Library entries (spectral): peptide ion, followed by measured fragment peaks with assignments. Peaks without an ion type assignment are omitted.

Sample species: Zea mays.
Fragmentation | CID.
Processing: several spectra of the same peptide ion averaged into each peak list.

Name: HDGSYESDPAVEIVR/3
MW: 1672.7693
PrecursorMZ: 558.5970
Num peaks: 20
253.087 20 b2
370.239 8 y3-17
379.131 8 b4-18
387.266 20 y3
392.231 42 y7^2
397.142 10 b4
494.685 12 b9^2
516.306 55 y4
532.205 7 a5
542.195 17 b5-18
549.282 10 y10-17^2
560.202 36 b5
615.378 76 y5
616.371 20 y5 M+1
686.410 62 y6
689.247 23 b6
783.460 100 y7
873.291 17 b8-18
891.296 31 b8
1059.380 7 b10
Est. probability: 99%

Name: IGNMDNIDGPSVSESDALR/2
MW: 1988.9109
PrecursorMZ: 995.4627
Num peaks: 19
531.215 45 b5
561.291 24 y5
628.231 43 b6-17
645.257 34 b6
690.336 26 y6
730.349 22 y14^2
741.314 66 b7-17
758.339 72 b7
760.340 22 y7-17
777.364 100 y7
873.365 85 b8
876.430 22 y8
930.386 24 b9
986.443 39 p-18^2
986.942 61 p-17^2
1060.509 41 y10
1117.533 91 y11
1213.537 18 b12
1232.560 84 y12
Est. probability: 99%

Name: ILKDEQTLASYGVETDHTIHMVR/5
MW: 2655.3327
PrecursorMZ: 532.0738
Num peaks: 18
447.236 31 y7^2
447.731 25 y7^2 M+1
470.291 11 b4
504.748 48 y8^2
542.278 100 y4
555.271 43 y9^2
599.334 12 b5
610.783 32 y10-18^2
611.277 52 y10-17^2
619.790 74 y10^2
655.361 55 y5
697.835 93 y12^2
756.407 93 y6
779.361 32 y13^2
811.412 13 b7-17
828.431 45 b7
893.461 51 y7
1008.492 20 y8
Est. probability: 99%